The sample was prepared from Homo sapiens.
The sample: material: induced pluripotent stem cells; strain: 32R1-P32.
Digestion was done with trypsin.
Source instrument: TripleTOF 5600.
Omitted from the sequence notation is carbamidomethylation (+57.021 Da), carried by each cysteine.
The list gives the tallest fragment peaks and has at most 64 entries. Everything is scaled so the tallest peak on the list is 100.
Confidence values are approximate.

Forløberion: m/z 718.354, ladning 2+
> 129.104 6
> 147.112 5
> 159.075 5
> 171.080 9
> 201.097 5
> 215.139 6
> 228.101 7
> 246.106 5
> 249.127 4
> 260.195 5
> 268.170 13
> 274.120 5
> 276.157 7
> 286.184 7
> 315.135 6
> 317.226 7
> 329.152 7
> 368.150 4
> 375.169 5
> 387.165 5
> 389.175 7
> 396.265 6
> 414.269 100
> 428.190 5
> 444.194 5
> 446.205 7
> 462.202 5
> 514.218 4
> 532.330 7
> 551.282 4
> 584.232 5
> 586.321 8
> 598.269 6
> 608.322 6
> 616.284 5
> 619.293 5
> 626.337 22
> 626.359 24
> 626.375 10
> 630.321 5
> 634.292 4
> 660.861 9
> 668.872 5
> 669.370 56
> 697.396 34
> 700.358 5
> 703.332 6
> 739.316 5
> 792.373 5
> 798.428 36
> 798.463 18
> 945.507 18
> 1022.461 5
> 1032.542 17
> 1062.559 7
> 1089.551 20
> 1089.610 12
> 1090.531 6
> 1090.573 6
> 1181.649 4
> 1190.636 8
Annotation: 147.112 (y(1) +K) | 260.195 (y(2) +L) | 414.269 (y(4) +PG) | 626.359 (y(6) +PD) | 697.396 (y(7) +A) | 798.428 (y(8) +T) | 945.507 (y(9) +F) | 1032.542 (y(10) +S) | 1089.551 (y(11) +G) | 159.075 (b(2) +AS) | 246.106 (b(3) +S) | 739.316 (b(8)) | 1022.461 (b(11) +APD) | 630.321 (y(13)-H2O^2) | 228.101 (b(3)-H2O) | 329.152 (b(4)-H2O)
Call: ASSTGSFTAPDPGLK
Conf.: 99%
Share of listed intensity explained: 45%
Bond coverage: 11 of 14
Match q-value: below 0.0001
Protein's organism: Homo sapiens